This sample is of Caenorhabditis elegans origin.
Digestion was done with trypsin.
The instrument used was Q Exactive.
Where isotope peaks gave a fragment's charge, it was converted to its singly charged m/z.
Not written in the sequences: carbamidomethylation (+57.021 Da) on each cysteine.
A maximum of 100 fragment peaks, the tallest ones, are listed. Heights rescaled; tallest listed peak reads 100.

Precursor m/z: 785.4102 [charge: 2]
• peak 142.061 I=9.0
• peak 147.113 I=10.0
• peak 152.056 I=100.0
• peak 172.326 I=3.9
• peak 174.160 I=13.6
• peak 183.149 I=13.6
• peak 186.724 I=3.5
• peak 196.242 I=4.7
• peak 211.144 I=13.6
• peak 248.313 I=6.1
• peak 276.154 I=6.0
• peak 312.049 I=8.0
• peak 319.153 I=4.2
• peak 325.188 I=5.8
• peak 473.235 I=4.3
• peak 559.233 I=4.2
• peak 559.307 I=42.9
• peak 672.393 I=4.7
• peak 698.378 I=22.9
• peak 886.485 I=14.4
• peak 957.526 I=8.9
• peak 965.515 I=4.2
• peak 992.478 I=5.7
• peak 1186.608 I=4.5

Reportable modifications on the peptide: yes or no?
No.

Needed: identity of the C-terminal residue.
Lysine (K)

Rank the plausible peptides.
{"SSPLNNADVLPSVEK": "99%"}

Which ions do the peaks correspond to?
147.113 y1+ +K
276.154 y2+ +E
559.307 y5+ +PSV
672.393 y6+ +L
886.485 y8+ +DV
957.526 y9+ +A
698.378 y13++
325.188 internal PLN

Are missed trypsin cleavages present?
Missed sites: 0.

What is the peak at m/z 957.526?
m/z 957.526 corresponds to y9+, i.e. the last 9 residues (ADVLPSVEK), charge 1+.

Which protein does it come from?
Acyl-coenzyme A oxidase acox-1.2 (acox-1.2, O62137), residues 636 to 650.

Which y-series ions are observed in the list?
y1, y2, y5, y6, y8, y9 and y13.